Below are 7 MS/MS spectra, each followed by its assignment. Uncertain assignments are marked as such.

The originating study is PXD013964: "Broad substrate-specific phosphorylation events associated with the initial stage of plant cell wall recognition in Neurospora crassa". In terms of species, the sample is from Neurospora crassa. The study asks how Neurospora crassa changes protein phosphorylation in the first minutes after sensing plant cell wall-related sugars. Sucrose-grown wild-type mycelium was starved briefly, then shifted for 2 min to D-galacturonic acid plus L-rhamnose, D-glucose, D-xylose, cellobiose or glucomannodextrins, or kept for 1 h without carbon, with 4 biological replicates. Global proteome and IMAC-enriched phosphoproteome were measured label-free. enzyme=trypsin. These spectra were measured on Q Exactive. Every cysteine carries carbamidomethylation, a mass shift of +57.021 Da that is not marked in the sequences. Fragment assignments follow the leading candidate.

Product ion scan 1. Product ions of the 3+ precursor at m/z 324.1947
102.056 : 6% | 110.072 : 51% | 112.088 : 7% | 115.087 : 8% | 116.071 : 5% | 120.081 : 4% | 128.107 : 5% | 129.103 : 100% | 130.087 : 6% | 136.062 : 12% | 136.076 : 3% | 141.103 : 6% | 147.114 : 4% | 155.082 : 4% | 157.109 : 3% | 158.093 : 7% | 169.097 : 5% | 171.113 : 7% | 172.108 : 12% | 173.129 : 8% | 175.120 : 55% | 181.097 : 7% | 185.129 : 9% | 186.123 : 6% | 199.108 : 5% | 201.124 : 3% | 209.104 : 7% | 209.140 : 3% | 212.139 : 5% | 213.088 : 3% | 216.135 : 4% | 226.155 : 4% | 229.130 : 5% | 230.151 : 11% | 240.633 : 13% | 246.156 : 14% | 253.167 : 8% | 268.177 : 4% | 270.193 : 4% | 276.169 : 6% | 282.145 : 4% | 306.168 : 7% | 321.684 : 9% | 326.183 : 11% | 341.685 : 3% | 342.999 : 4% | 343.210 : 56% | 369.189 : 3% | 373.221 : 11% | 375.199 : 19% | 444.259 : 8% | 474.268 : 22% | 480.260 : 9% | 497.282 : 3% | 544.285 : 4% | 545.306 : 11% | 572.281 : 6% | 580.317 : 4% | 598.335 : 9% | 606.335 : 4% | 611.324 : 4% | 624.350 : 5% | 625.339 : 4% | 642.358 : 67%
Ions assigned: 112.088 immonium R-NH3, 157.109 y1-H2O, 158.093 y1-NH3, 172.108 y3²⁺, 173.129 a2, 175.120 y1, 201.124 b2, 229.130 y2-NH3, 246.156 y2, 321.684 y6²⁺, 326.183 y3-NH3, 343.210 y3, 444.259 y4, 545.306 y5, 624.350 y6-H2O, 625.339 y6-NH3, 642.358 y6
Hits:
* VTKPTTPAR	99%
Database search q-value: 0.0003
Residues whose order the peaks leave open: V1-T2

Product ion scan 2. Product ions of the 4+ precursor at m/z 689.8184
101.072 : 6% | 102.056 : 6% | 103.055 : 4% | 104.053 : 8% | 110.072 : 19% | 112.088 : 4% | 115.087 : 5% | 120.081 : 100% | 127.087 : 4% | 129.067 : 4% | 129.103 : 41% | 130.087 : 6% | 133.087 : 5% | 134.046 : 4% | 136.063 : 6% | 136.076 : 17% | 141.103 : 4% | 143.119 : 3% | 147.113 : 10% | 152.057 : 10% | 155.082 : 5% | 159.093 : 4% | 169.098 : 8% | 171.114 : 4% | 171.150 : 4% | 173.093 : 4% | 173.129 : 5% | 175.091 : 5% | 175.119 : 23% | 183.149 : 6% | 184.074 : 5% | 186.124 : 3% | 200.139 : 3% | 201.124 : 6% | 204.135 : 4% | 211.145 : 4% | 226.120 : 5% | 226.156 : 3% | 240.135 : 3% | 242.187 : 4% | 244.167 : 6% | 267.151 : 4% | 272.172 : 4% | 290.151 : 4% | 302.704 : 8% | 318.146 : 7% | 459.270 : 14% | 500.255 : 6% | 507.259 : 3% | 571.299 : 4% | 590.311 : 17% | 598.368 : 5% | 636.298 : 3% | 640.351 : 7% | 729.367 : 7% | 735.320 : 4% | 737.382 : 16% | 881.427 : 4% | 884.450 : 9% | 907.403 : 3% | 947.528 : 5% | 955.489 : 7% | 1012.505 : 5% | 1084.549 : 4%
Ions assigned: 102.056 immonium E, 104.053 immonium M, 110.072 immonium H, 112.088 immonium R-NH3, 136.076 immonium Y, 175.091 a2, 175.119 y1, 500.255 y4, 571.299 y5, 729.367 y7, 881.427 b16-H3PO4²⁺, 955.489 y18-H3PO4²⁺
Hits:
* MADGM[Oxidation]VKPTYERPSLS[Phospho]PAGTASHTR	60%
* MADGM[Oxidation]VKPTYERPS[Phospho]LSPAGTASHTR	10%
* M[Oxidation]ADGMVKPT[Phospho]YERPSLSPAGTASHTR	5%
* MADGM[Oxidation]VKPT[Phospho]YERPSLSPAGTASHTR	5%
Same sequence; the site is what is uncertain.

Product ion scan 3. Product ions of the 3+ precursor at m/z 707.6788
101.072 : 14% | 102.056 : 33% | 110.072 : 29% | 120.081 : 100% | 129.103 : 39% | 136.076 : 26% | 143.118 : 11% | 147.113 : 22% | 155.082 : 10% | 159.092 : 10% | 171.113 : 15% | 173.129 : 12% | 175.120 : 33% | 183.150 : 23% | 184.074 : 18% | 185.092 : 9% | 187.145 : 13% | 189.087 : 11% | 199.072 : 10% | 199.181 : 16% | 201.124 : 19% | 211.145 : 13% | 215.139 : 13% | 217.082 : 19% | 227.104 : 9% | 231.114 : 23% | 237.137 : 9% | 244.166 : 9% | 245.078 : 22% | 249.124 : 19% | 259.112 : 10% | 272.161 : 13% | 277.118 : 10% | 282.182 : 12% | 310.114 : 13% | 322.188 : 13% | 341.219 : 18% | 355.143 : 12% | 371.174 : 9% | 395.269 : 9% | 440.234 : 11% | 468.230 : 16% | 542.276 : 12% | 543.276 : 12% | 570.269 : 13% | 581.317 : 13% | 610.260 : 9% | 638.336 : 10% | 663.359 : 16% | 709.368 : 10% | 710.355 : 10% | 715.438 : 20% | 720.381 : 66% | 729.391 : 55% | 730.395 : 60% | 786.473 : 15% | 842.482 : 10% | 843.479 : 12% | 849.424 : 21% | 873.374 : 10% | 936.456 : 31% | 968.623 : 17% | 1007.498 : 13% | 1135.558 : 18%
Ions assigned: 102.056 a1, 120.081 immonium F, 175.120 y1, 249.124 a2, 259.112 b2-H2O, 277.118 b2, 322.188 y2, 355.143 int PPC, 371.174 int PCL, 468.230 int PPCL, 581.317 int PPCLI, 638.336 int PPCLIG, 663.359 y6, 720.381 y7, 849.424 y8, 873.374 b7, 936.456 y9, 1007.498 y10, 1135.558 y12
Hits:
* EFEPPCLIGAASEGGANVFR	90%
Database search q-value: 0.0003
Residues whose order the peaks leave open: E1-F2, E3-L7, G9-A10, G15-V18

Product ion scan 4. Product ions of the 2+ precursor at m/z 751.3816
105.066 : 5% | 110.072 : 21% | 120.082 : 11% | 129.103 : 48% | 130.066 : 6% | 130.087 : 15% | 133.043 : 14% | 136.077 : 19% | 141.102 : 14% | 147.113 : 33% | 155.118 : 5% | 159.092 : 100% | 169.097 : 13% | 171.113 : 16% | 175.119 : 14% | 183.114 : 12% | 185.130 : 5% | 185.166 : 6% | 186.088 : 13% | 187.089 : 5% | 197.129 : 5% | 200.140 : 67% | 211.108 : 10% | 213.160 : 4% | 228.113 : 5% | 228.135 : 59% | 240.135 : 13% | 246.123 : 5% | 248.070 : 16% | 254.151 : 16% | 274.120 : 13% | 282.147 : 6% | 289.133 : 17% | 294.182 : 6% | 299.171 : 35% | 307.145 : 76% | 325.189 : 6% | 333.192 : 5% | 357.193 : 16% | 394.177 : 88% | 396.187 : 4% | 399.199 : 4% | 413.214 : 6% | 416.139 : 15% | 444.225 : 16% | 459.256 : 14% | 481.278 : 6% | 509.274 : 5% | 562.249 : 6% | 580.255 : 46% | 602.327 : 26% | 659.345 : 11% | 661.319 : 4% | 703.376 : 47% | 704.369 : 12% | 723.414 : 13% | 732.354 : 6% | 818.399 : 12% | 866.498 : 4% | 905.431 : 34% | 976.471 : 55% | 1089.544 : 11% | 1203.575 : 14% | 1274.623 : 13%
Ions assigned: 175.119 y1, 200.140 a2, 211.108 b2-NH3, 228.135 b2, 282.147 b3-NH3, 299.171 b3, 333.192 y3, 396.187 b4-NH3, 413.214 b4, 509.274 b5-NH3, 602.327 y6, 703.376 y7, 818.399 y8, 905.431 y9, 976.471 y10, 1089.544 y11, 1203.575 y12, 1274.623 y13
Hits:
* NLANLASDTPATTGR	99%
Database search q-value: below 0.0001
Residues whose order the peaks leave open: N1-L2, P10-T12, T13-G14

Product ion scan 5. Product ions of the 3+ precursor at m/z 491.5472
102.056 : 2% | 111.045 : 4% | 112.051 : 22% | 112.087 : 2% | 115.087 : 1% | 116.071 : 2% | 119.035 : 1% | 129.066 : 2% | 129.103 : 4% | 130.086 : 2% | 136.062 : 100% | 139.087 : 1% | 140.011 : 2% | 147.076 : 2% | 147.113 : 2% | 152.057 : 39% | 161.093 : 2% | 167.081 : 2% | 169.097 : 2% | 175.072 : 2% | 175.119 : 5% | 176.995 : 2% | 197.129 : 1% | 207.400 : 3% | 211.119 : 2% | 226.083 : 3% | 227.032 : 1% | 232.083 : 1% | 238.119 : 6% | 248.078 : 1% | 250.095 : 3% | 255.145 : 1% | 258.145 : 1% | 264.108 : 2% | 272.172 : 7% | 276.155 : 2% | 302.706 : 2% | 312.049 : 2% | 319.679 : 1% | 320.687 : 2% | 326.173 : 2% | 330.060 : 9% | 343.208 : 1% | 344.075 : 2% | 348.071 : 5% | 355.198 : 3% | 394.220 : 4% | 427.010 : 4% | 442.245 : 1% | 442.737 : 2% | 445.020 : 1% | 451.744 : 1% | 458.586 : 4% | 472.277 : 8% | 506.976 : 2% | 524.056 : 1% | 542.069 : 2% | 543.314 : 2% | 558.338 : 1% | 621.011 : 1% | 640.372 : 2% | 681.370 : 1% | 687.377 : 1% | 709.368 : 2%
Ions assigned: 102.056 immonium E, 112.087 immonium R-NH3, 175.119 y1, 255.145 y2-NH3, 272.172 y2, 343.208 y3, 558.338 y5, 687.377 y6
Hits:
* TS[Phospho]ASETEESKAPR	35%
* TSAS[Phospho]ETEESKAPR	30%
* TSASET[Phospho]EESKAPR	15%
* T[Phospho]SASETEESKAPR	10%
Same sequence; the site is what is uncertain.

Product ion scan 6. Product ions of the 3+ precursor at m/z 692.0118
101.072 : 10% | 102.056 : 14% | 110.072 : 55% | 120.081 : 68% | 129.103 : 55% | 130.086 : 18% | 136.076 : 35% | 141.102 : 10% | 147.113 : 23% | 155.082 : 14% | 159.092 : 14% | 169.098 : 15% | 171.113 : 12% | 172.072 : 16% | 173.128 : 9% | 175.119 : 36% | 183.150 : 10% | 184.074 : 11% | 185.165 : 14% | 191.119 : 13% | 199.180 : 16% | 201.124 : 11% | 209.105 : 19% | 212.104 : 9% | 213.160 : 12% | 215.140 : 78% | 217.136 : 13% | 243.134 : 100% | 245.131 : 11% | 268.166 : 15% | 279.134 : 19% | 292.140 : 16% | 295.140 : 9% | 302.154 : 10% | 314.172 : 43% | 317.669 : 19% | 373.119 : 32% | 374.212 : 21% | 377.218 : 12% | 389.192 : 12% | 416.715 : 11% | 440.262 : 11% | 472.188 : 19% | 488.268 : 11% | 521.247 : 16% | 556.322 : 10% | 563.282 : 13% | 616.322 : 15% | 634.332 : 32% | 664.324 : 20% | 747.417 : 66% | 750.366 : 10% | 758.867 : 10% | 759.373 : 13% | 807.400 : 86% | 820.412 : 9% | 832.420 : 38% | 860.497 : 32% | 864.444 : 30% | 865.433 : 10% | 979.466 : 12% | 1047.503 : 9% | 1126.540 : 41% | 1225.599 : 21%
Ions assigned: 102.056 immonium E, 110.072 immonium H, 120.081 immonium F, 155.082 int PG, 173.128 int SL-CO, 175.119 y1, 201.124 int SL, 215.140 a2, 243.134 b2, 245.131 int FP, 292.140 int PGH, 314.172 b3, 377.218 y3, 389.192 int PPGH, 563.282 y5, 664.324 y6, 750.366 y14-NH3²⁺, 758.867 y14²⁺, 759.373 y14²⁺ isotope, 807.400 y15²⁺, 864.444 y8, 979.466 y9, 1126.540 y10, 1225.599 y11
Hits:
* IEAFPPGHVFDSLTGETTR	99%
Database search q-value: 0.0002
Residues whose order the peaks leave open: I1-E2, P6-H8, S12-L13, G15-E16

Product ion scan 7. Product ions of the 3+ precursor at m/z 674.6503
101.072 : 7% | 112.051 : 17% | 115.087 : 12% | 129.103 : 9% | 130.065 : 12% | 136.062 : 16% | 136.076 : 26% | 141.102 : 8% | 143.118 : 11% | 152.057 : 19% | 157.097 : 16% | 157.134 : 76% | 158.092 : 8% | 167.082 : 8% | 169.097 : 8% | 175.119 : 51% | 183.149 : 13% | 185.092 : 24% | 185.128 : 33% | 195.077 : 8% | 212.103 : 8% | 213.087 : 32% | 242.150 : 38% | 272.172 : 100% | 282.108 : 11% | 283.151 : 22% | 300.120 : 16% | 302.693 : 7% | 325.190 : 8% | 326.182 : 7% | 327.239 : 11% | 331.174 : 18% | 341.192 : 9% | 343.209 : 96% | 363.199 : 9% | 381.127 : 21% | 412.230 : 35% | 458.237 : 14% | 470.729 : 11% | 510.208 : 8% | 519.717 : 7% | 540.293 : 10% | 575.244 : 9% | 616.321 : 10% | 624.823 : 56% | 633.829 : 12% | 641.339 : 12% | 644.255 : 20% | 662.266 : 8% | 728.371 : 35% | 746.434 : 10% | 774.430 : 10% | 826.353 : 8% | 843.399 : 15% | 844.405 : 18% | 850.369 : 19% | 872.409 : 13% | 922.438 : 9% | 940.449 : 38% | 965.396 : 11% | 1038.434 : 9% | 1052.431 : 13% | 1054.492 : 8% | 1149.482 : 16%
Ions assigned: 101.072 immonium Q, 157.134 a2, 158.092 y1-NH3, 175.119 y1, 185.092 int PD-CO, 185.128 b2, 212.103 int NP, 213.087 int PD, 242.150 b3, 272.172 y2, 282.108 int PDS-H2O, 300.120 int PDS, 341.192 y3-H3PO4, 412.230 y4-H3PO4, 470.729 y9-H3PO4²⁺, 510.208 y4, 519.717 y9²⁺, 540.293 y5-H3PO4, 641.339 y6-H3PO4, 728.371 y7-H3PO4, 826.353 y7, 843.399 y8-H3PO4, 940.449 y9-H3PO4, 1038.434 y9, 1054.492 y10-H3PO4
Hits:
* AIGLTGNGSVNPDSTQAS[Phospho]PR	99%
Residues whose order the peaks leave open: A1-I2, L4-N11, P12-D13, S14-Q16, A17-S18